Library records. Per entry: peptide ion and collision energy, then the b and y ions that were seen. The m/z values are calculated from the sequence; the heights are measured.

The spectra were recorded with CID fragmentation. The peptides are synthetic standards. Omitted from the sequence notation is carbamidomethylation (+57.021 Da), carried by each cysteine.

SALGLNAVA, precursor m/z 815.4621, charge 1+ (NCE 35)
726.414;999 [b8], 627.346;350 [b7]
657.393;140 [y7], 442.266;60 [b5]
556.309;60 [b6], 374.203;20 [y4]
487.287;20 [y5], 544.309;20 [y6]
728.430;20 [y8]

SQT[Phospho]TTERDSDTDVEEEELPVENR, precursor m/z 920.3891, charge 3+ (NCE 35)
887.836;999 [b15²⁺], 614.326;849 [y5]
1016.879;300 [b17²⁺], 856.452;290 [y7]
727.410;220 [y6], 1073.421;220 [b18²⁺]
985.495;120 [y8], 884.351;110 [b7]
728.250;90 [b6], 1243.580;90 [y10]
709.259;80 [b12²⁺], 952.357;80 [b16²⁺]
1114.537;70 [y9], 880.895;60 [y15²⁺]
1171.481;60 [b20²⁺], 823.315;50 [b14²⁺]
999.378;50 [b8], 418.204;40 [y3]
517.273;40 [y4], 758.794;40 [b13²⁺]
1201.437;40 [b10], 1236.003;40 [b21²⁺]
1293.024;40 [b22²⁺], 601.222;30 [b10²⁺]
729.341;30 [y12²⁺], 837.379;30 [y14²⁺]
1086.410;30 [b9], 1121.947;30 [b19²⁺]
1182.028;30 [y20²⁺], 1417.511;30 [b12]
289.162;20 [y2], 557.772;20 [y9²⁺]
599.207;20 [b5], 622.294;20 [y10²⁺]
651.746;20 [b11²⁺], 671.828;20 [y11²⁺]
779.865;20 [y13²⁺], 938.408;20 [y16²⁺]
1516.580;20 [b13], 397.112;10 [b3]
442.679;10 [b7²⁺], 500.193;10 [b8²⁺]
1080.980;10 [y18²⁺], 1131.504;10 [y19²⁺]
1302.484;10 [b11], 1336.564;10 [y22²⁺]
1342.649;10 [y11], 1645.622;10 [b14]

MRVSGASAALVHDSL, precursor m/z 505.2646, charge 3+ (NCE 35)
691.873;999 [y14²⁺], 472.753;390 [b10²⁺]
570.288;310 [y5], 416.211;300 [b9²⁺]
683.372;280 [y6], 380.692;140 [b8²⁺]
471.220;90 [y4], 754.409;90 [y7]
474.249;80 [b4], 831.414;70 [b9]
377.708;60 [y7²⁺], 456.743;60 [y9²⁺]
590.816;60 [b12²⁺], 648.330;60 [b13²⁺]
342.190;50 [y6²⁺], 522.287;50 [b11²⁺]
760.377;50 [b8], 413.227;40 [y8²⁺]
492.261;30 [y10²⁺], 602.308;30 [b6]
334.161;20 [y3], 345.174;20 [b7²⁺]
564.288;20 [y12²⁺], 613.822;20 [y13²⁺]
689.340;20 [b7], 219.134;10 [y2]

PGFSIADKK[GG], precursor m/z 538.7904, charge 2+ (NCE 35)
575.315;999 [y4], 688.330;619 [b7]
775.431;519 [y6], 389.182;440 [b4]
504.278;370 [y3], 502.266;260 [b5]
261.156;220 [y1], 816.425;200 [b8]
302.150;180 [b3], 922.499;160 [y7]
979.521;120 [y8], 573.303;110 [b6]
155.081;60 [b2], 461.753;60 [y7²⁺]
490.264;40 [y8²⁺], 388.219;20 [y6²⁺]
408.716;10 [b8²⁺]

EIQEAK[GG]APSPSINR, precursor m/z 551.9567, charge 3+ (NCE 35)
385.711;999 [y7²⁺], 421.230;829 [y8²⁺]
586.331;549 [y5], 770.416;500 [y7]
577.817;440 [y10²⁺], 542.299;350 [y9²⁺]
293.669;330 [y5²⁺], 642.339;300 [y11²⁺]
706.368;250 [y12²⁺], 534.770;210 [b9²⁺]
884.447;140 [b7], 673.363;130 [y6]
571.272;120 [b5], 813.410;100 [b6]
442.727;80 [b7²⁺], 489.278;80 [y4]
243.134;70 [b2], 841.453;60 [y8]
337.185;40 [y6²⁺], 371.193;40 [b3]
402.246;40 [y3], 500.235;40 [b4]
491.254;30 [b8²⁺], 289.162;20 [y2]
407.209;20 [b6²⁺], 683.354;20 [b12²⁺]
1068.532;20 [b9], 583.296;10 [b10²⁺]
740.376;10 [b13²⁺], 762.910;10 [y13²⁺]

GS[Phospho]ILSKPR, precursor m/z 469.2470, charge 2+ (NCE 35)
357.237;999 [y6²⁺], 272.172;889 [y2]
487.299;729 [y4], 440.736;609 [y7²⁺]
600.383;519 [y5], 400.267;320 [y3]
451.195;220 [b4], 666.322;200 [b6]
300.695;100 [y5²⁺], 538.227;60 [b5]
175.119;40 [y1], 713.467;30 [y6]
338.111;20 [b3], 225.027;10 [b2]

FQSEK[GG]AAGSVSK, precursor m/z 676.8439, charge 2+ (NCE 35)
1077.553;999 [y10], 619.341;729 [y7]
477.267;340 [y5], 548.304;290 [y6]
539.280;280 [y10²⁺], 276.134;270 [b2]
861.479;220 [y8], 876.421;170 [b7]
990.521;160 [y9], 734.347;120 [b5]
805.384;120 [b6], 1119.543;120 [b10]
420.245;90 [y4], 234.145;80 [y2]
1206.575;60 [b11], 333.213;50 [y3]
933.442;50 [b8], 1020.474;50 [b9]
363.166;40 [b3], 603.791;40 [b11²⁺]
431.243;30 [y8²⁺], 492.209;30 [b4]

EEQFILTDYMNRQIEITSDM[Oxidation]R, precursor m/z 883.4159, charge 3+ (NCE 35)
1001.472;999 [y16²⁺], 944.930;490 [y15²⁺]
867.388;380 [y7], 1058.014;280 [y17²⁺]
1131.548;250 [y18²⁺], 625.261;170 [y5]
738.345;160 [y6], 1195.578;160 [y19²⁺]
836.893;150 [y13²⁺], 894.406;150 [y14²⁺]
369.676;130 [y6²⁺], 861.435;130 [b7]
955.951;120 [b15²⁺], 760.388;100 [b6]
1063.017;100 [b17²⁺], 647.304;90 [b5]
755.361;90 [y12²⁺], 834.888;90 [b13²⁺]
524.213;80 [y4], 689.841;80 [y11²⁺]
980.472;80 [y8], 632.819;70 [y10²⁺]
976.462;50 [b8], 1012.493;50 [b16²⁺]
534.219;40 [b4], 770.859;40 [b12²⁺]
1108.530;40 [y9], 1237.564;40 [b20²⁺]
387.151;30 [b3], 437.181;30 [y3]
1164.047;30 [b19²⁺], 1540.710;30 [b12]
322.154;20 [y2], 891.430;20 [b14²⁺]
1264.631;20 [y10], 1270.566;20 [b10]
434.197;10 [y7²⁺], 1106.533;10 [b18²⁺]